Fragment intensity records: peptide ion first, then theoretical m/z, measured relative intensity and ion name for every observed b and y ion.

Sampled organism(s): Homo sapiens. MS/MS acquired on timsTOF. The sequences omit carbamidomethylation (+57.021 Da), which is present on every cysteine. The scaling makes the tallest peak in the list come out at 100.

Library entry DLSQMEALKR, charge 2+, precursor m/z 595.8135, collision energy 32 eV
962.509;65 [y8] 888.413;30 [b8] 875.477;13 [y7] 775.329;28 [b7] 747.418;100 [y6] 616.378;84 [y5] 575.249;15 [b5] 487.335;57 [y4]
444.209;30 [b4] 416.298;17 [y3] 316.150;25 [b3] 229.118;17 [b2]

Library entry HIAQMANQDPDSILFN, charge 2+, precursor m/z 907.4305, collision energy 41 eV
1534.732;30 [b14] 1421.648;31 [b13] 1308.564;26 [b12] 1221.532;18 [b11] 1162.537;67 [y10] 1106.505;25 [b10] 1048.495;41 [y9] 1009.452;94 [b9]
920.436;41 [y8] 894.425;64 [b8] 805.409;28 [y7] 766.366;30 [b7] 652.324;28 [b6] 593.329;63 [y5] 581.286;62 [b5] 506.297;27 [y4]
450.246;52 [b4] 393.213;100 [y3] 322.187;54 [b3] 280.129;47 [y2]

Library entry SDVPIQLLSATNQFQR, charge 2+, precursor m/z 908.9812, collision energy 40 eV
1515.828;38 [y13] 1418.775;27 [y12] 1305.691;44 [y11] 1177.632;100 [y10] 1064.548;30 [y9] 1024.567;45 [b10] 953.530;83 [b9] 951.464;42 [y8]
866.498;64 [b8] 864.432;59 [y7] 793.395;33 [y6] 753.414;65 [b7] 692.347;34 [y5] 640.330;70 [b6] 578.305;69 [y4] 512.271;53 [b5]
450.246;78 [y3] 399.187;60 [b4] 303.178;91 [y2] 302.135;85 [b3]

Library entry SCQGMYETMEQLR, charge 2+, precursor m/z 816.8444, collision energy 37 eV
1385.619;36 [y11] 1345.486;32 [b11] 1257.560;26 [y10] 1217.427;32 [b10] 1200.539;25 [y9] 1088.385;21 [b9] 1069.498;38 [y8] 957.344;36 [b8]
906.435;74 [y7] 856.296;46 [b7] 777.392;40 [y6] 727.254;38 [b6] 676.345;51 [y5] 564.190;100 [b5] 545.304;58 [y4] 433.150;75 [b4]
416.262;45 [y3] 376.129;40 [b3] 288.203;42 [y2] 248.070;42 [b2]

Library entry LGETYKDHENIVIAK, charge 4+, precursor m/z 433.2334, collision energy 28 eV
1187.533;17 [b10] 1073.490;56 [b9] 1038.558;23 [y9] 923.531;31 [y8] 807.388;34 [b7] 786.472;20 [y7] 715.886;52 [y12++] 665.362;25 [y11++]
657.429;27 [y6] 650.812;47 [b11++] 594.270;38 [b10++] 583.830;67 [y10++] 537.249;33 [b9++] 462.269;45 [y8++] 430.302;25 [y4] 401.203;16 [b4]
331.234;100 [y3] 300.155;25 [b3] 218.150;82 [y2]

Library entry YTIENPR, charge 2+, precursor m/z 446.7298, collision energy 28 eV
729.389;31 [y6] 718.341;7 [b6] 628.341;100 [y5] 515.257;47 [y4] 507.245;12 [b4] 386.215;17 [y3] 378.202;11 [b3] 272.172;9 [y2]
265.118;12 [b2]

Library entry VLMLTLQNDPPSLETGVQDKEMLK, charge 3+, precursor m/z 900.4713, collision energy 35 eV
1671.862;20 [y15] 1390.725;29 [y12] 1277.641;20 [y11] 1244.127;35 [y22++] 1178.607;80 [y21++] 1122.065;33 [y20++] 1071.541;100 [y19++] 1047.550;53 [y9]
1028.544;37 [b9] 1014.999;40 [y18++] 950.970;38 [y17++] 913.518;26 [b8] 893.948;36 [y16++] 891.460;42 [y7] 836.435;59 [y15++] 799.475;33 [b7]
671.416;84 [b6] 648.375;57 [y5] 558.332;80 [b5] 457.284;22 [b4] 344.200;33 [b3]